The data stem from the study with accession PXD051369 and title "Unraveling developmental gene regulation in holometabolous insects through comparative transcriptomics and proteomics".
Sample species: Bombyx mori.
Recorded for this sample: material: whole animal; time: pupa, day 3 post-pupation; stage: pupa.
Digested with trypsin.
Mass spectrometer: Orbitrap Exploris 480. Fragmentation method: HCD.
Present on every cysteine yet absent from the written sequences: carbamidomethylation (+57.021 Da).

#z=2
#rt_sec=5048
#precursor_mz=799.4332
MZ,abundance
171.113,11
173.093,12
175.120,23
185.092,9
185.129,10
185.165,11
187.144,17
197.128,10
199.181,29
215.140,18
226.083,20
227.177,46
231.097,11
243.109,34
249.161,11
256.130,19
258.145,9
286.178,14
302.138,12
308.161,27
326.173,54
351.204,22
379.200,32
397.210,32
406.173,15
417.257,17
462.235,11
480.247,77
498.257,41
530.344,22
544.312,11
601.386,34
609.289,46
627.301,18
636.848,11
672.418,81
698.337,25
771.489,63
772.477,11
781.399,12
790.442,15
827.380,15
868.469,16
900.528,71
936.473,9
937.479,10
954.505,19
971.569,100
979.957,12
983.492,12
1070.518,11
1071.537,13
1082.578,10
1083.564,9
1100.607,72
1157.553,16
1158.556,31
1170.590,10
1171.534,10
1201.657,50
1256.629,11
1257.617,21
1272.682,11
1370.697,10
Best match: [Gln->pyro-Glu]-QLTATEAEVAALNRK - 0.99
Mods: cyclisation to pyroglutamate on the N-terminus; Calculated monoisotopic mass: 1596.8471 Da; Intensity explained: 65%; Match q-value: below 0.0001; Protein match: Tropomyosin-1 (Q1HPU0); Order not fixed by the main ion series: Q1-T3, N13-K15
Fragment matches:
m/z 171.113: int(VA)
m/z 173.093: int(TA)
m/z 185.129: int(AL)
m/z 187.144: int(LT-CO)
m/z 197.128: a2
m/z 215.140: int(LT)
m/z 231.097: int(TE)
m/z 286.178: int(LTA)
m/z 302.138: int(ATE)
m/z 308.161: b3-H2O
m/z 326.173: b3
m/z 379.200: b4-H2O
m/z 397.210: b4
m/z 417.257: y3
m/z 480.247: b5-H2O
m/z 498.257: b5
m/z 530.344: y4
m/z 601.386: y5
m/z 609.289: b6-H2O
m/z 627.301: b6
m/z 636.848: y12^2+
m/z 672.418: y6
m/z 698.337: b7
m/z 771.489: y7
m/z 827.380: b8
m/z 900.528: y8
m/z 971.569: y9
m/z 1100.607: y10
m/z 1201.657: y11
m/z 1272.682: y12